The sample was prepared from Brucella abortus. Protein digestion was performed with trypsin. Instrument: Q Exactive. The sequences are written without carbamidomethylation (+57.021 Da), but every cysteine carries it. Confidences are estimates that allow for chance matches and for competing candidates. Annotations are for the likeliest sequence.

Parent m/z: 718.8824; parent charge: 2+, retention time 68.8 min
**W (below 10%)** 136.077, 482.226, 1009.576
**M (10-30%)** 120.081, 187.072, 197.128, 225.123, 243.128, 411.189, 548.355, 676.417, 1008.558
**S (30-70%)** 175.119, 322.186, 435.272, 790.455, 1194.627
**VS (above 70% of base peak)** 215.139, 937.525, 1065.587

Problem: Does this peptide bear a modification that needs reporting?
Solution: None.

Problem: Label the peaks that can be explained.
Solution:
* 120.08 = F immonium
* 175.12 = y1
* 187.07 = int EG
* 215.14 = a2
* 225.12 = b2-H2O
* 322.19 = y2
* 411.19 = b4-H2O
* 435.27 = y3
* 482.23 = b5-H2O
* 548.36 = y4
* 676.42 = y5
* 790.46 = y6
* 937.53 = y7
* 1008.56 = y8
* 1065.59 = y9
* 1194.63 = y10

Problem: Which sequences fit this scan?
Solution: ELEGAFNQLLFR (confidence 99%)

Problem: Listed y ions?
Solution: y1, y2, y3, y4, y5, y6, y7, y8, y9 and y10.